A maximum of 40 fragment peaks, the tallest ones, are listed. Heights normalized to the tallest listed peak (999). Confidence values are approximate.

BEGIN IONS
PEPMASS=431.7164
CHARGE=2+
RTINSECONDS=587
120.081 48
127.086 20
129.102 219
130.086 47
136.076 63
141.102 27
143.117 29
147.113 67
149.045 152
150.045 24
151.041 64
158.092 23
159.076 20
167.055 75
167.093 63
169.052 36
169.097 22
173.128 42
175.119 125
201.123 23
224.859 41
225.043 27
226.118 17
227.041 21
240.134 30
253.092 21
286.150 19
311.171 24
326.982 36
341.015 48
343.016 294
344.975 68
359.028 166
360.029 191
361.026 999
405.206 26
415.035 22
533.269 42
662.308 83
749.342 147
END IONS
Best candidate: LSEQTER
How sure: 0.98
Precursor mass error: -1.1 ppm; Explained intensity: 15%; Residues the ladder does not order: T5-E6
Peak annotations:
y1-NH3 158.092
a2 173.128
y1 175.119
b2 201.123
y2-H2O 286.150
y3 405.206
y4 533.269
y5 662.308
y6 749.342

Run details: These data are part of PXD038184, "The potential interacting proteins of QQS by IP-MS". The analysed material came from Arabidopsis thaliana. Proteins were subjected to digestion with trypsin. Fragmentation: HCD; instrument: LTQ.